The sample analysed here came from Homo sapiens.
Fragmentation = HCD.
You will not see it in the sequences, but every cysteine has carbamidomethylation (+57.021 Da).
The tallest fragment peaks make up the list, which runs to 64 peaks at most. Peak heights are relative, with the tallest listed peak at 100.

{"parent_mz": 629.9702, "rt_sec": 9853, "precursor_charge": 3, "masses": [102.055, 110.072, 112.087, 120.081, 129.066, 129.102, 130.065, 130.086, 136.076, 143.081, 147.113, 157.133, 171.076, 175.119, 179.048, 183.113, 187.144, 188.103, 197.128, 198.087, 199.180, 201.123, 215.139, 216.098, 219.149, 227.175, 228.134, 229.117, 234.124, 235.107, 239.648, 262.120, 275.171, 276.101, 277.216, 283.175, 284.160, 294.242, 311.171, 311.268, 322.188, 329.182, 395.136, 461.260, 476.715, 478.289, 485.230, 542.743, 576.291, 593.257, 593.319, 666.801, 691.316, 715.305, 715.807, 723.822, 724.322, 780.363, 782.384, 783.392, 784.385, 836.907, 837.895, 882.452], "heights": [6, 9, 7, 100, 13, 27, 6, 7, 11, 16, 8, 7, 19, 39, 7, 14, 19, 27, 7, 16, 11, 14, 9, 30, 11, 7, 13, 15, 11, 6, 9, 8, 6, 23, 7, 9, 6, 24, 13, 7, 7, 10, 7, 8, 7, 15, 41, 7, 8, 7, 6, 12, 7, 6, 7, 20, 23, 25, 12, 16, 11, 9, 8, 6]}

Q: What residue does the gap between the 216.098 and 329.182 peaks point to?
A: A gap of 113.084 fits leucine or isoleucine (L/I), residue mass 113.084.

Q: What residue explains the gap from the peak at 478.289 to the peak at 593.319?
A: The residue matching the gap of 115.030 is aspartate (D), residue mass 115.027.

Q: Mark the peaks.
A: y1 +R at 175.12 | y3 +FR at 478.29 | y3++ at 239.65 | y4 +D at 593.32 | y7++ +NFD at 485.23 | y8++ +D at 542.74 | y10++ +FT at 666.80 | y11++ +N at 723.82 | y12++ +L at 780.36 | y13++ +L at 836.91 | b2 +NT at 216.10 | b3 +L at 329.18 | y3-NH3 at 461.26 | y4-NH3 at 576.29 | y5-NH3 at 691.32 | y7-NH3++ at 476.72 | y11-NH3++ at 715.31 | b2-H2O at 198.09 | b3-H2O at 311.17 | a2 at 188.10 | int. TL-CO at 187.14 | int. TL-H2O at 197.13 | int. LL-CO at 199.18 | int. TL at 215.14 | int. LL at 227.18 | int. LN at 228.13 | int. NF-CO at 234.12 | int. NF at 262.12 | imm. R-NH3 at 112.09 | imm. F at 120.08 | y11-NH3++ iso1 at 715.81 | y11++ iso1 at 724.32

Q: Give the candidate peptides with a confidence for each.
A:
  NTLLNFTDNFDDFRR | 0.99